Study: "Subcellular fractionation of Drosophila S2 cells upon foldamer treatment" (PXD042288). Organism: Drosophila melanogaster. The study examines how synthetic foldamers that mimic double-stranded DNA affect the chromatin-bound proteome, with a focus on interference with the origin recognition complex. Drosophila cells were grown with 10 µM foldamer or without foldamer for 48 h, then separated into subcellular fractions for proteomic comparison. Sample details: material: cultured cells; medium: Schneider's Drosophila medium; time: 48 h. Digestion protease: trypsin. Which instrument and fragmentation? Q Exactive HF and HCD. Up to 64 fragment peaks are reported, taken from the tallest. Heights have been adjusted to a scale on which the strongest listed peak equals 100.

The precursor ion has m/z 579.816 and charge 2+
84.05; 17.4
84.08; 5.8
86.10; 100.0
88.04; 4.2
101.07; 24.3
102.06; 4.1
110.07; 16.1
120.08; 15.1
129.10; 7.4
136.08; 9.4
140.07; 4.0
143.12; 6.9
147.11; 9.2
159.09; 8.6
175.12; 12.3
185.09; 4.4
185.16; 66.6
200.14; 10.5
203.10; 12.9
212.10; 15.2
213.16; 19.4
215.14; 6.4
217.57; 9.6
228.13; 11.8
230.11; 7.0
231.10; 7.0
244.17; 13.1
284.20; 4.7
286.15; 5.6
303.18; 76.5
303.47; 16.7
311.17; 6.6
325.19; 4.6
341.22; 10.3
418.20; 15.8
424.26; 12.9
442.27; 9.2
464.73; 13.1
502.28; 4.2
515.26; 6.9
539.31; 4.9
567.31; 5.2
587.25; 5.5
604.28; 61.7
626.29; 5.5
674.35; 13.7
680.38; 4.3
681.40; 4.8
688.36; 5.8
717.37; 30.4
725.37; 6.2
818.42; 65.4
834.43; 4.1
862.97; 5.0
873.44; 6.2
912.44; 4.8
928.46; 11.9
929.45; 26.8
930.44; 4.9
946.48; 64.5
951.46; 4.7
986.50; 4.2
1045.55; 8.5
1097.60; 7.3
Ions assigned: [(175.12, "y1"), (303.18, "y2"), (418.20, "y3"), (604.28, "y4"), (717.37, "y5"), (818.42, "y6"), (946.48, "y7"), (1045.55, "y8"), (213.16, "b2"), (341.22, "b3"), (442.27, "b4"), (286.15, "y2-NH3"), (587.25, "y4-NH3"), (928.46, "y7-H2O"), (929.45, "y7-NH3"), (464.73, "y7-H2O²⁺"), (424.26, "b4-H2O"), (185.16, "a2"), (200.14, "internal VQ-CO"), (212.10, "internal QT-H2O"), (215.14, "internal TI"), (228.13, "internal VQ"), (230.11, "internal QT"), (84.05, "Q-NH3 immonium"), (86.10, "L/I immonium"), (88.04, "D immonium"), (101.07, "Q immonium"), (159.09, "W immonium")]
Call: IVQTIWDQR (prob. 99%)
Calculated mass: 1157.6193 Da; Matched intensity: 73%; From protein: Tetraspanin (Tsp42Ed, Q7JWV7); Order taken from the database: none